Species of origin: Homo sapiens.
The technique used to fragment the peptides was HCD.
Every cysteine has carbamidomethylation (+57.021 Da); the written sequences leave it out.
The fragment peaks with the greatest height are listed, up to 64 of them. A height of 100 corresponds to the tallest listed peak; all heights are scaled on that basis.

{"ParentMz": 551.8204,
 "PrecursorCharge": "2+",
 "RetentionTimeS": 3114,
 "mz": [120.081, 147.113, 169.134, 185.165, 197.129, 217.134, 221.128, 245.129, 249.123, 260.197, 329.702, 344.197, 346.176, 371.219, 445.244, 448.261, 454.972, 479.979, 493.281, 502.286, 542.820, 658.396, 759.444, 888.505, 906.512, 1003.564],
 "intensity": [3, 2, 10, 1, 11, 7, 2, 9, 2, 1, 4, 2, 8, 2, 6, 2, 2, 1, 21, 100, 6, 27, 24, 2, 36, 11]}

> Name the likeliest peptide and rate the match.
VPFTPIGMLK (prob. 0.99)

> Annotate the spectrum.
120.081  imm F
147.113  y1
169.134  a2
197.129  b2
217.134  internal-PF-CO
221.128  internal-FT-CO
245.129  internal-PF
249.123  internal-FT
260.197  y2
329.702  y6++
344.197  b3
346.176  internal-PFT
371.219  y7-H2O++
445.244  b4
448.261  y4
493.281  y9-H2O++
502.286  y9++
542.820  prec-H2O++
658.396  y6
759.444  y7
888.505  y8-H2O
906.512  y8
1003.564  y9